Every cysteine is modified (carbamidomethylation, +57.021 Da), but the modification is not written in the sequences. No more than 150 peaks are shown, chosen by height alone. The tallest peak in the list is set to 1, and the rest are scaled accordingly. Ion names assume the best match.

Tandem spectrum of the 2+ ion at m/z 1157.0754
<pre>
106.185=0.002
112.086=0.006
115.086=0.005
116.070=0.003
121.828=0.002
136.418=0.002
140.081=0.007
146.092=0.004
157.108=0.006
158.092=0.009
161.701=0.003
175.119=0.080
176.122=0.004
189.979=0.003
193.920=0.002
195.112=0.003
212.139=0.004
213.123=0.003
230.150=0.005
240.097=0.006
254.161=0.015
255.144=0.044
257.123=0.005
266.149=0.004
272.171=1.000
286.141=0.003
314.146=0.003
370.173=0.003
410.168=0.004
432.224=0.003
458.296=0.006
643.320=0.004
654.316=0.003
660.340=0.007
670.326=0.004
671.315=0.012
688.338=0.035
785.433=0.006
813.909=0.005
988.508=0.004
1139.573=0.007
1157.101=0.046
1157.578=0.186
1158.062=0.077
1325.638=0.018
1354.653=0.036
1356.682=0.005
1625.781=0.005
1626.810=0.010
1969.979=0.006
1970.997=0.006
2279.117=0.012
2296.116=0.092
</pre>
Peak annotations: 175.119 = y1; 272.171 = y2; 988.508 = y10; 1625.781 = y17; 257.123 = b2; 688.338 = b6; 1139.573 = b11; 1325.638 = b13; 157.108 = y1-H2O; 158.092 = y1-NH3; 254.161 = y2-H2O; 255.144 = y2-NH3; 370.173 = y3-NH3; 240.097 = b2-NH3; 670.326 = b6-H2O; 671.315 = b6-NH3; 654.316 = b13-H2O²⁺; 660.340 = a6; 195.112 = int PP; 266.149 = int PPA; 286.141 = int VGE; 112.086 = R-NH3 immonium; 176.122 = y1 iso1
Candidates:
1. QQTSSRPPASVGELSSSGLGDPR (low, 60%)
2. other (low, 40%)
Measured neutral mass: 2312.136 Da

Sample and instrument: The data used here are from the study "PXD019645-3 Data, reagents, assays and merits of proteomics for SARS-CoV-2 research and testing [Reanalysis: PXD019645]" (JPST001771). The sample: material: cells. Proteolysis was carried out with trypsin. Data acquired on Orbitrap Fusion Lumos.